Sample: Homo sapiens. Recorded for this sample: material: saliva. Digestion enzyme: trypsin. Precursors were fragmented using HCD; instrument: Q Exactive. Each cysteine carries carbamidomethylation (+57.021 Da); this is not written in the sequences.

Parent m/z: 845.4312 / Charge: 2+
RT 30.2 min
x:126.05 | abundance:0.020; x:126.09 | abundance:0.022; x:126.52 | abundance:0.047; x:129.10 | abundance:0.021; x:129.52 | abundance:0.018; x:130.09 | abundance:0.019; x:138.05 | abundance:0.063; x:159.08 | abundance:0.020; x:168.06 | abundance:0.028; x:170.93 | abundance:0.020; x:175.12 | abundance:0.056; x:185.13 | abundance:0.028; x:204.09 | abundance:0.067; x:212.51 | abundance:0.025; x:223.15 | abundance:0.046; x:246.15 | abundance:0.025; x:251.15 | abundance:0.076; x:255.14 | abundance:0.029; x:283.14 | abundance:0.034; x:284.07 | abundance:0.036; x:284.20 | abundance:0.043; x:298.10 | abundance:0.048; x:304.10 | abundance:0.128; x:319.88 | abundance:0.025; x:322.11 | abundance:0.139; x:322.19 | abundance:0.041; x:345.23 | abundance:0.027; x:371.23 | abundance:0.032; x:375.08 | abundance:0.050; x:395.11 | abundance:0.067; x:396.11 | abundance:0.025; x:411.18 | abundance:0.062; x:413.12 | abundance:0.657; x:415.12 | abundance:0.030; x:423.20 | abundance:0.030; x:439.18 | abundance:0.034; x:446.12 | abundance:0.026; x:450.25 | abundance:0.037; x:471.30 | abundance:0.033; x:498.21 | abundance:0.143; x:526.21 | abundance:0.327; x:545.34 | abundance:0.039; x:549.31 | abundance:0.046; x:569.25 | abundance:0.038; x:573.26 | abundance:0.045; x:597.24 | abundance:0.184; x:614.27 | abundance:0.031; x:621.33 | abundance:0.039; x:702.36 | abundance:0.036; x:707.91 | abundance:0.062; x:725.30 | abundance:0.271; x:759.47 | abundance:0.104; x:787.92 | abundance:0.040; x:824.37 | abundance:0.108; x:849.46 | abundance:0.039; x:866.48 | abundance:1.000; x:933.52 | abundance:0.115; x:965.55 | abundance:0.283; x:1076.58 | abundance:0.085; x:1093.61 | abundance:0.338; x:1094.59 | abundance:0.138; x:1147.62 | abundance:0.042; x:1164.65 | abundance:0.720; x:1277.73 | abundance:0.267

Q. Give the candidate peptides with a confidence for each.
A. DCHLAQVPSHTVVAR (0.99)

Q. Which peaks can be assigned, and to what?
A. 175.12 [y1] | 246.15 [y2] | 345.23 [y3] | 545.34 [y5] | 866.48 [y8] | 965.55 [y9] | 1093.61 [y10] | 1164.65 [y11] | 1277.73 [y12] | 707.91 [y13++] | 787.92 [y14++] | 413.12 [b3] | 526.21 [b4] | 597.24 [b5] | 725.30 [b6] | 824.37 [b7] | 573.26 [b10++] | 849.46 [y8-NH3] | 1076.58 [y10-NH3] | 1147.62 [y11-NH3] | 395.11 [b3-H2O] | 498.21 [a4] | 569.25 [a5] | 185.13 [LA internal] | 223.15 [HL-CO internal] | 251.15 [HL internal] | 298.10 [CH internal] | 322.19 [HLA internal] | 371.23 [TVVA internal] | 411.18 [CHL internal] | 423.20 [PSHT internal] | 450.25 [HLAQ internal] | 621.33 [PSHTVV internal]